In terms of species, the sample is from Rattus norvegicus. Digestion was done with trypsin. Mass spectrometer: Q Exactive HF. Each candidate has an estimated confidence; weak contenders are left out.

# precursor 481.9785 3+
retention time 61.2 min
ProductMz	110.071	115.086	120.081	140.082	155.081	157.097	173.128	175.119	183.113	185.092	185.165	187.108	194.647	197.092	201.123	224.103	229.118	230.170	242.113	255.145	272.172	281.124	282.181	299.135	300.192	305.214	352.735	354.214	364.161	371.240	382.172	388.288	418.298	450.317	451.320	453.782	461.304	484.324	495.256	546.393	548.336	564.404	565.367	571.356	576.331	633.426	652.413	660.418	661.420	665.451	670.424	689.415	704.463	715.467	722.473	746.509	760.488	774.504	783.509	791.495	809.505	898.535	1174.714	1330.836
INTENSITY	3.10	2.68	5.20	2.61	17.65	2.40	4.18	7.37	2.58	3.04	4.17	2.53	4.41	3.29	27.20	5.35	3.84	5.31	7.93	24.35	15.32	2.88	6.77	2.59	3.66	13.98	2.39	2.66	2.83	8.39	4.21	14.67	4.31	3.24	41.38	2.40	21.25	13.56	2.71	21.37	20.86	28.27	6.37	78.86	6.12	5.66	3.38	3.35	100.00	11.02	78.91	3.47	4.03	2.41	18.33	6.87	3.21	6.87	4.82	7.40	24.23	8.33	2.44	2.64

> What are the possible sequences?
1) LK[TMTpro]DIVSLVPR 0.99

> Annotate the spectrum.
int. SL-28 173.13
y1 175.12
int. SL-18 183.11
int. VS 187.11
int. SL 201.12
int. DI 229.12
y2-17 255.15
y2 272.17
int. IVS-18 282.18
int. IVS 300.19
cleaved tag 305.21
y3-17 354.21
y3 371.24
y4 484.32
b2 546.39
int. K[TMTpro]D 548.34
y5 571.36
a3 633.43
y6-18 652.41
b3 661.42
y6 670.42
a4 746.51
int. K[TMTpro]DIV 760.49
b4 774.50
y7 783.51
y8 898.54
y9 1330.84

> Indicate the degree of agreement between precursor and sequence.
The calculated m/z is 481.9788, so the error is -0.6 ppm.

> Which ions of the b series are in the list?
b2, b3 and b4.

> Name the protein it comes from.
Fatty acid CoA ligase Acsl3 (Acsl3, Q63151), residues 221 to 230.